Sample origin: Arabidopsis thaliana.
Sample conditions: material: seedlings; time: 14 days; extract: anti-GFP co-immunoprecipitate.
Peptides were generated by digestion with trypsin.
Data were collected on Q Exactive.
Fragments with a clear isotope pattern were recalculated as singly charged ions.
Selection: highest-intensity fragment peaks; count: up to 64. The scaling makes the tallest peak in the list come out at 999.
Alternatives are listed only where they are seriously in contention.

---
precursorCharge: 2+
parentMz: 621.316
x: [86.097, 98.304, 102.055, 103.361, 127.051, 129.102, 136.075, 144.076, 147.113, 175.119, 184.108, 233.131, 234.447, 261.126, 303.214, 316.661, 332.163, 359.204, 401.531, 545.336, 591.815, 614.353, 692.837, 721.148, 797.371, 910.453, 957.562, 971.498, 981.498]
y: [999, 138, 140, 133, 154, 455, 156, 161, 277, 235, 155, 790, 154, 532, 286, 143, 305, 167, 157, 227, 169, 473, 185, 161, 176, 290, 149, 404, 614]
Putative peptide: M(ox)IAIC(triox)TELRK (0.85)
Mods: oxidation on M1 and trioxidation on C5 | Molecular formula: C50H92N14O18S2 | Matched intensity: 61% | Neutral mass: 1240.617 Da | Order taken from the database: M1-I2, C5-T6, E7-L8
Matched peaks: 86.10 = L/I immonium, 102.06 = E immonium, 129.10 = y1-H2O, 147.11 = y1, 233.13 = a2, 261.13 = b2, 303.21 = y2, 332.16 = b3, 545.34 = y4, 797.37 = y6, 910.45 = y7, 981.50 = y8